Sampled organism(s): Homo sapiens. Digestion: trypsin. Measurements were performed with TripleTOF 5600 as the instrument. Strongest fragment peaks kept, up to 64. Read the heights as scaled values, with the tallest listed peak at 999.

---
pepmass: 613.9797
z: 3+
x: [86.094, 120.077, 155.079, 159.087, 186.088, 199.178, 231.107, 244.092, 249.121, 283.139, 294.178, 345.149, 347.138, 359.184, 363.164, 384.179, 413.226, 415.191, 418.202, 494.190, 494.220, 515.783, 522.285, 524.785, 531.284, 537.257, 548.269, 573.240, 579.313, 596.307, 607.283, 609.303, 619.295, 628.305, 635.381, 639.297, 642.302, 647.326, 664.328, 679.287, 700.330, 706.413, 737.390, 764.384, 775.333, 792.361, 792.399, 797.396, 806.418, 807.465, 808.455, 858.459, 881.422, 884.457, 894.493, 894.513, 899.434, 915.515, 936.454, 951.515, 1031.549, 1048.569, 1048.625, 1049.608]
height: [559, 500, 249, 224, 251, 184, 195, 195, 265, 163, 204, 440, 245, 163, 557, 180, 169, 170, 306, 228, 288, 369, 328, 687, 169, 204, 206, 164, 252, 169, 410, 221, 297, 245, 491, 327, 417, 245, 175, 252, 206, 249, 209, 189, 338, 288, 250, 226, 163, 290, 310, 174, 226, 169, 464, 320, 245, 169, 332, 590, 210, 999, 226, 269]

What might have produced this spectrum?
FTNMLGQPGSTALDLFK
Estimated confidence: 99%

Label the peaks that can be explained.
294.18,y(2)
522.29,y(4)
635.38,y(5)
706.41,y(6)
807.47,y(7)
894.49,y(8)
951.52,y(9)
1048.57,y(10)
524.79,y(10)(2+)
249.12,b(2)
363.16,b(3)
607.28,b(5)
792.36,b(7)
1031.55,y(10)-NH3
515.78,y(10)-H2O(2+)
775.33,b(7)-NH3
283.14,int GQP
347.14,int TNM
86.09,imm L/I

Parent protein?
Pre-mRNA-processing factor 40 homolog A (PRPF40A, O75400), residues 646 to 662.

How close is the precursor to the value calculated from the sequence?
The calculated m/z is 613.9818, so the error is -3.5 ppm.